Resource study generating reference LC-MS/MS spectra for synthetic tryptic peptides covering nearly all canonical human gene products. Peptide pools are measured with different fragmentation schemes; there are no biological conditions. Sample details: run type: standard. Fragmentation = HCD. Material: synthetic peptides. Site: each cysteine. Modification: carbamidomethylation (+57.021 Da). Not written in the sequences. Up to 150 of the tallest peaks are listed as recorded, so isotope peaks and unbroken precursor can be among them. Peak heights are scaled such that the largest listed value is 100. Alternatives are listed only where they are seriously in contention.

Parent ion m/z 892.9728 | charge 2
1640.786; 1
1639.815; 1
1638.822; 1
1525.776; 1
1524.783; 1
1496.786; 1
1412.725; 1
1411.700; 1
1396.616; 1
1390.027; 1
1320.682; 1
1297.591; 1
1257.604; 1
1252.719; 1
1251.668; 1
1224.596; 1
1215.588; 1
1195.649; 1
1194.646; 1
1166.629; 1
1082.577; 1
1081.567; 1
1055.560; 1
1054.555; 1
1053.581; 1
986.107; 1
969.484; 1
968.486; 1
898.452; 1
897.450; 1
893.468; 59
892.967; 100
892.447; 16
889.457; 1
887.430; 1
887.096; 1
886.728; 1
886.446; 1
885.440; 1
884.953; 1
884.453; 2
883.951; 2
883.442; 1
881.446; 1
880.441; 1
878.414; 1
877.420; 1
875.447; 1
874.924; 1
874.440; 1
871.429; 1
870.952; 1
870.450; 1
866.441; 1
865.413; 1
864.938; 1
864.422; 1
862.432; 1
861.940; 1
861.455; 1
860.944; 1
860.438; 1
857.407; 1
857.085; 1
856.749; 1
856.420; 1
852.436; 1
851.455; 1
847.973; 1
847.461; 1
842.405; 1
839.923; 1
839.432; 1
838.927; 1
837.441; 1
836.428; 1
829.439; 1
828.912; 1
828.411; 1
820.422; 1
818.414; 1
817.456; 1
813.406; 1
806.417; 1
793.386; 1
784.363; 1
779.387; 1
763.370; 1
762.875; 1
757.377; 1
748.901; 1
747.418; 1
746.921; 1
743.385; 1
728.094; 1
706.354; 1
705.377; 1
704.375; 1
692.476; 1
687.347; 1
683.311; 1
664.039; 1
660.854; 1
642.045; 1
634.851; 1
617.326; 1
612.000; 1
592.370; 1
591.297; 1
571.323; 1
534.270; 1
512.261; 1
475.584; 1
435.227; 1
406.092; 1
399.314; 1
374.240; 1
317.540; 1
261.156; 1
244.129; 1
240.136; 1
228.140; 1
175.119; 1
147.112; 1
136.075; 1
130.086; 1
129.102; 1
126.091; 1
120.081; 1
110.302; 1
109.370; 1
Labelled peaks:
- y1-H2O, 129.102
- y1-NH3, 130.086
- Imm-Y, 136.075
- y1, 147.112
- y2-NH3, 244.129
- y2, 261.156
- y3, 374.240
- y4, 534.270
- y5, 591.297
- b11-H2O^2+, 617.326
- b5, 683.311
- y6-NH3, 687.347
- y6, 704.375
- y6 13C, 705.377
- b12^2+, 706.354
- y13^2+, 746.921
- y13^2+ 13C, 747.418
- b6, 784.363
- y7, 817.456
- parent-H2O^2+, 883.951
- parent-H2O^2+ 13C, 884.453
- parent-H2O^2+ 13C2, 884.953
- parent^2+, 892.967
- parent^2+ 13C, 893.468
- b7, 897.450
- b7 13C, 898.452
- b8, 968.486
- b8 13C, 969.484
- b9, 1081.567
- b9 13C, 1082.577
- b10, 1194.646
- b10 13C, 1195.649
- b11, 1251.668
- b12, 1411.700
- a13, 1496.786
- b13, 1524.783
- b13 13C, 1525.776
- b14, 1638.822
- b14 13C, 1639.815
Top hit: YEAYRTLAILGCLNK
ID confidence: almost certain
Modifications: only the fixed ones | Molecular formula: C80H129N21O23S | Error: +1.1 ppm | Stretches of unproven order: Y1-E2, A3-R5